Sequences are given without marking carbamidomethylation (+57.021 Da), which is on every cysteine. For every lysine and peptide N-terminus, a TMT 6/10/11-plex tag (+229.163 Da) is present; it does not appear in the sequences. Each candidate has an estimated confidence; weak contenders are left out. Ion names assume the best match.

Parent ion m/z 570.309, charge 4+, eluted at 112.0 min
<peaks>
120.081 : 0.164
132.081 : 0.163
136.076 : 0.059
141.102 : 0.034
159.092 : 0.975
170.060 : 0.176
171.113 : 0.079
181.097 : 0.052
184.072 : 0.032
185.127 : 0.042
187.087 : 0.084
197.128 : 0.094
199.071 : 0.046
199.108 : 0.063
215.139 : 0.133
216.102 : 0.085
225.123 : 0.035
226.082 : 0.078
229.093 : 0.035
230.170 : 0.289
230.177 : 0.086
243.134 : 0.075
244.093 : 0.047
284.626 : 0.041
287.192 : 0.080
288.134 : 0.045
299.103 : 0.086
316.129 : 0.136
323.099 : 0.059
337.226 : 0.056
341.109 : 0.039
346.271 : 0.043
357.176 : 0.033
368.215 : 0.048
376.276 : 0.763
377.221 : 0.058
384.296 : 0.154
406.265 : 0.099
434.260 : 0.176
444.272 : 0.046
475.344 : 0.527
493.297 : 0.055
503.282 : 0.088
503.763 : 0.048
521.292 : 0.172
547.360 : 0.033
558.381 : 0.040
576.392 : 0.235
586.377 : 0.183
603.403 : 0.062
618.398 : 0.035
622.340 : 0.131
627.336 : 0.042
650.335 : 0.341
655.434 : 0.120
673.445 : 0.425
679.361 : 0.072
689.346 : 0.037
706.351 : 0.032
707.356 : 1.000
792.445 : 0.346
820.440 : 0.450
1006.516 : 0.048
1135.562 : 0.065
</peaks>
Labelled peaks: {"y1": 376.276, "y2": 475.344, "y3": 576.392, "y4": 673.445, "y4^2": 337.226, "b1": 287.192, "b2": 434.260, "b3": 521.292, "b4": 650.335, "b5": 707.356, "b6": 820.440, "b7": 1006.516, "b8": 1135.562, "y3-H2O": 558.381, "y4-H2O": 655.434, "b3-H2O": 503.282, "b5-H2O": 689.346, "a2": 406.265, "a3": 493.297, "a4": 622.340, "a5": 679.361, "a6": 792.445, "internal-GL": 171.113, "internal-PT-H2O": 181.097, "internal-PT": 199.108, "internal-EI-CO": 215.139, "internal-EI-H2O": 225.123, "internal-EN-H2O": 226.082, "internal-NN": 229.093, "internal-EI": 243.134, "internal-EN": 244.093, "internal-WE-CO": 288.134, "internal-WE": 316.129, "internal-IEN": 357.176, "immonium F": 120.081, "immonium W": 159.092, "tag ion": 230.170}
Possible sequences:
1. GFSEGLWEIENNPTVK | 0.99
PTMs: only the fixed ones; Chemical formula: C98[13C]8H162N22[15N]2O31; Calculated mass: 2277.2047 Da; Explained intensity: 80%; From protein: Hepatoma-derived growth factor (HDGF, P51858); Observed mass: 2277.207 Da

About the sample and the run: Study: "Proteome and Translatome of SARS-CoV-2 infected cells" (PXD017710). Sample source (organism): Homo sapiens. Enzyme: trypsin. Instrument: Q Exactive HF (fragmentation by HCD).